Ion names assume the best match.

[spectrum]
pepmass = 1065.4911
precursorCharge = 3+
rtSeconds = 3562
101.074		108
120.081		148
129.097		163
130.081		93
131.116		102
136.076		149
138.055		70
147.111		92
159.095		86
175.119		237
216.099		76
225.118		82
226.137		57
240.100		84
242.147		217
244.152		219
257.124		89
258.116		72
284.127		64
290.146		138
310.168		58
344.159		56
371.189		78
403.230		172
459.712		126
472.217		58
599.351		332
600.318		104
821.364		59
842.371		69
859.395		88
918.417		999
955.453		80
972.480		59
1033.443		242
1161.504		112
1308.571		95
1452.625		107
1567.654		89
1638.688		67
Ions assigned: y1 175.119, y2 290.146, y3 403.230, y5 599.351, y6 821.364, y7 918.417, y7^2 459.712, y8 1033.443, y9 1161.504, y10 1308.571, y12 1452.625, y13 1567.654, y14 1638.688, b2 242.147, b3 371.189, b7 859.395, b8 972.480, b7-17 842.371, b8-17 955.453, int. SQ 216.099, int. QQ 257.124, int. SQQ 344.159, int. SQQQ 472.217, immonium F 120.081
Putative peptide: LQETSNWLLSQQQADGSFQDPC[Cysteinyl]PVLDR
Estimated confidence: very likely, 90%
Modifications: cysteinylation on C22; Formula: C135H208N38O48S2; Precursor error: +2.2 ppm; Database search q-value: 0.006; Protein's organism: Homo sapiens; Measured neutral mass: 3193.451 Da; Residues whose order the peaks leave open: L1-Q2, T4-W7, L9-Q13, G16-S17, P23-V24

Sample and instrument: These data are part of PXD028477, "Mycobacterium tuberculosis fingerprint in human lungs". Species listed for the study: Homo sapiens and Mycobacterium tuberculosis H37Rv. Digested with trypsin. Recorded on Q Exactive HF-X.